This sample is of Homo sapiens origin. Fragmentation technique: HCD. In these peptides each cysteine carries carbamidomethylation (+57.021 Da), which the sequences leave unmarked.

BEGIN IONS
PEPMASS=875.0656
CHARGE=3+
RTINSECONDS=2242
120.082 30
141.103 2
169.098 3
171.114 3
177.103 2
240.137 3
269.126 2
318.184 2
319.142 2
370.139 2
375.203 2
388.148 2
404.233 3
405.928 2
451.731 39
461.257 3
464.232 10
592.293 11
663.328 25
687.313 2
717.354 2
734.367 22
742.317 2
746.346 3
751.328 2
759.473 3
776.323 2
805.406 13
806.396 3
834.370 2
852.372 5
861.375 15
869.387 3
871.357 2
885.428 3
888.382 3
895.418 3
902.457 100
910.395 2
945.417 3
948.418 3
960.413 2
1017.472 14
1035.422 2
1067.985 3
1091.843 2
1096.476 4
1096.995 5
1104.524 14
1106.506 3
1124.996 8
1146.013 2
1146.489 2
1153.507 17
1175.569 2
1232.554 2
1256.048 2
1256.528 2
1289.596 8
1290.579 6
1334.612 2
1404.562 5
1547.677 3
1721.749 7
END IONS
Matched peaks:
| m/z | ion |
|---|---|
| 464.232 | y4 |
| 592.293 | y5 |
| 663.328 | y6 |
| 734.367 | y7 |
| 805.406 | y8 |
| 902.457 | y9 |
| 451.731 | y9^2 |
| 1017.472 | y10 |
| 1104.524 | y11 |
| 1175.569 | y12 |
| 1289.596 | y14 |
| 1547.677 | y16 |
| 895.418 | y18^2 |
| 1067.985 | y21^2 |
| 1096.476 | y22^2 |
| 1124.996 | y23^2 |
| 1153.507 | y24^2 |
| 171.114 | b2 |
| 318.184 | b3 |
| 375.203 | b4 |
| 834.370 | b9 |
| 948.418 | b10 |
| 1334.612 | b13 |
| 1721.749 | b18 |
| 861.375 | b18^2 |
| 945.417 | b20^2 |
| 885.428 | y9-NH3 |
| 687.313 | b8-H2O |
| 751.328 | b16-H2O^2 |
| 852.372 | b18-H2O^2 |
| 869.387 | precursor-NH3^3 |
| 141.103 | int. PA-CO |
| 169.098 | int. PA |
| 240.137 | int. PAA |
| 319.142 | int. GFGG |
| 120.082 | imm. F |
Proposed peptides: {"LGFGGGSEENKEEGGASDPAAAQGMTR": "high, 99%"}
Mods: none; Theoretical neutral mass: 2622.1616 Da; Cleavages seen: 18 of 26; Measured neutral mass: 2622.175 Da; Order taken from the database: L1-G2, S7-E9, G24-R27